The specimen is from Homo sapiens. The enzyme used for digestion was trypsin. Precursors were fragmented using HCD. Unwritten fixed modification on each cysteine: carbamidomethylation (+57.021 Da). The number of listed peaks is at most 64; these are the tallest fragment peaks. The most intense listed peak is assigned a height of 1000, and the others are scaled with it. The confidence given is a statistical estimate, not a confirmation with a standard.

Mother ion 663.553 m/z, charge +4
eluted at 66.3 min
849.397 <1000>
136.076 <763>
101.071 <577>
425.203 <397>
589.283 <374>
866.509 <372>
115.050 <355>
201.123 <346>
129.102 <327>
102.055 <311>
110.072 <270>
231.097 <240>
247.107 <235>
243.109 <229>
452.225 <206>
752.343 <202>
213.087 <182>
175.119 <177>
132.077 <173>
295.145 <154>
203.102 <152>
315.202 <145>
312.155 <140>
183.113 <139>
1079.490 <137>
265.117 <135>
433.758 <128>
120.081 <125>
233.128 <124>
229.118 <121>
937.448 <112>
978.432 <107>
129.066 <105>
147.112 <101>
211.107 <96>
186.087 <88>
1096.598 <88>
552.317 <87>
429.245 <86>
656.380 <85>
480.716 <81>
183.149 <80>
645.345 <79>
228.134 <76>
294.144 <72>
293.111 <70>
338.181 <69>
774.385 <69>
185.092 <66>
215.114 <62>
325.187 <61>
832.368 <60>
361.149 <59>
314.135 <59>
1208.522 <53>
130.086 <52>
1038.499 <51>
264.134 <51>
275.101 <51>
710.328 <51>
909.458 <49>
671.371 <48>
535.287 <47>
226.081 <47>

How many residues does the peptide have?
Number of residues: 21.

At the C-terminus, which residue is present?
Arginine, written R.

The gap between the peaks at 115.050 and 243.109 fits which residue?
The match is glutamine (Q): gap 128.059, residue mass 128.059.

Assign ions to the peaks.
ion	m/z
y1 +R	175.119
y2 +Y	338.181
y3 +N	452.225
y4 +H	589.283
y4++	295.145
y5 +Y	752.343
y6 +P	849.397
y6++	425.203
y8 +TE	1079.490
y9 +E	1208.522
b2 +GG	115.050
b3 +Q	243.109
y6-NH3	832.368
y7-H2O++	480.716
b3-NH3	226.081
a3	215.114
GQ internal	186.087
TE-CO internal	203.102
TE-H2O internal	213.087
VQ internal	228.134
TE internal	231.097
YT-H2O internal	247.107
YT internal	265.117
YE-H2O internal	275.101
YE internal	293.111
immonium Q	101.071
immonium E	102.055
immonium H	110.072
immonium F	120.081
immonium Y	136.076

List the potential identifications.
GGQYENFRVQYTETEPYHNYR
Posterior probability: 99%
Alternatives: none in contention

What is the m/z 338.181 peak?
m/z 338.181: y2, the last 2 residues (YR), charge 1+.